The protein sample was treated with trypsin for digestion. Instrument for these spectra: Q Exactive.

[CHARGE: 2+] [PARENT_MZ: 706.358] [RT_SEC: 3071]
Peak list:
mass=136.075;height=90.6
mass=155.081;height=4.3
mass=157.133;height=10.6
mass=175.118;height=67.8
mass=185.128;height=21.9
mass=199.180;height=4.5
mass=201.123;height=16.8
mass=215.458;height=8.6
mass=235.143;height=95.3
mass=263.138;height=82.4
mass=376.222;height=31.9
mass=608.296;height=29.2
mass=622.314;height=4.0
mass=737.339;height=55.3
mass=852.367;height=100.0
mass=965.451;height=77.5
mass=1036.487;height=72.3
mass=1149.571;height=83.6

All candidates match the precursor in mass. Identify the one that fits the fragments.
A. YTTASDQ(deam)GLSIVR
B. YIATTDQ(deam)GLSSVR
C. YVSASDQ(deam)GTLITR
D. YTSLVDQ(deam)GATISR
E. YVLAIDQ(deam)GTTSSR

Best fit: E
Matched b and y ions stand at 1 for A, 1 for B, 3 for C, 1 for D and 9 for E.

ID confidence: 99%
Labelled peaks: 136.075 -> imm Y, 157.133 -> internal-LA-CO, 175.118 -> y1, 185.128 -> internal-LA, 235.143 -> a2, 263.138 -> b2, 376.222 -> b3, 608.296 -> y6, 737.339 -> y7, 852.367 -> y8, 965.451 -> y9, 1036.487 -> y10, 1149.571 -> y11